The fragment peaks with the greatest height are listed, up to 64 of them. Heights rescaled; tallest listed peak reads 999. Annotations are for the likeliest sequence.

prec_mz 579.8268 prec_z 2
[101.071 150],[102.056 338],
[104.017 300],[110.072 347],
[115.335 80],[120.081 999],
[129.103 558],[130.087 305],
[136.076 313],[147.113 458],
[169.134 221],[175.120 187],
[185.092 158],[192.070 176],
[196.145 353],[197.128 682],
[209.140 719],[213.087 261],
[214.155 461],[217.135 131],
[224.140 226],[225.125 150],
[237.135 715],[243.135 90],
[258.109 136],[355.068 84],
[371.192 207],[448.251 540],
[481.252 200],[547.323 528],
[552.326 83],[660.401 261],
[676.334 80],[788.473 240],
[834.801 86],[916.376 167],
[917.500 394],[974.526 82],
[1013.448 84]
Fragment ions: 448.251: y4+, 547.323: y5+, 214.155: a2+, 917.500: y8+, 102.056: imm E, 660.401: y6+, 788.473: y7+, 224.140: b2-H2O+, 371.192: b3+, 175.120: y1+, 101.071: a1+, 225.125: b2-NH3+
Best hit: QLEQLVSVSR
Match confidence: 99%
Other possibilities: -
Modified residues: none; Chemical formula: C49H87N15O17; Calculated mass: 1157.6404 Da; Error: -1.2 ppm; Share of listed intensity explained: 32%; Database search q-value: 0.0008; Protein: RNA polymerase sigma factor SigI (sigI, O31654); Position in protein: 208-217; Species: Bacillus subtilis; Measured neutral mass: 1157.639 Da; Residues whose order the peaks leave open: Q1-L2, S7-S9

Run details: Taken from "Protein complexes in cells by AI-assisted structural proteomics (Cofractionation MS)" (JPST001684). Sample from Bacillus subtilis subsp. subtilis str. 168. The sample: strain: 168. The protease here was trypsin. Acquired on Q Exactive.